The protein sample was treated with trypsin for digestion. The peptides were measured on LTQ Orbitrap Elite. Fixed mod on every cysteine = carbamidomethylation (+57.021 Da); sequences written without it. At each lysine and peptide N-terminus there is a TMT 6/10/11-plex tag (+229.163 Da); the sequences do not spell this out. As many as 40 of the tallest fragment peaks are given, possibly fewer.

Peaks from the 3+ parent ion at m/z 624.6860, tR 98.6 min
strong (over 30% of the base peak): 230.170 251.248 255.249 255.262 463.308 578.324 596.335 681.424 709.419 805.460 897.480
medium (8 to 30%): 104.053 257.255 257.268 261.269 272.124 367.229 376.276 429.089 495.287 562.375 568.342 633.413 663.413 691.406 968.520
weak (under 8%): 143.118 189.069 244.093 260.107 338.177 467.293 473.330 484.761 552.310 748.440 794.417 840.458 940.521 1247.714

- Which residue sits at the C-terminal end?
  Lysine (K).

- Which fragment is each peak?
  m/z 104.053: imm(M)
m/z 189.069: MG internal
m/z 230.170: whole tag
m/z 244.093: GDA internal
m/z 260.107: MGA internal
m/z 272.124: VGD internal
m/z 367.229: b(1)
m/z 376.276: y(1)
m/z 463.308: y(2)
m/z 467.293: a(3)
m/z 484.761: b(8)^2
m/z 495.287: b(3)
m/z 562.375: y(3)
m/z 568.342: a(4)
m/z 578.324: b(4)-18
m/z 596.335: b(4)
m/z 633.413: y(4)
m/z 681.424: a(5)
m/z 691.406: b(5)-18
m/z 709.419: b(5)
m/z 748.440: y(5)
m/z 805.460: y(6)
m/z 840.458: b(6)
m/z 897.480: b(7)
m/z 940.521: a(8)
m/z 968.520: b(8)

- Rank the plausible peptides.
  HGATIMGAVGDAVSK (confident, 99%)

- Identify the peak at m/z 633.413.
  That's y(4) at m/z 633.413, in other words the last 4 residues (AVSK), charge 1+.

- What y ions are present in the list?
  y1, y2, y3, y4, y5 and y6.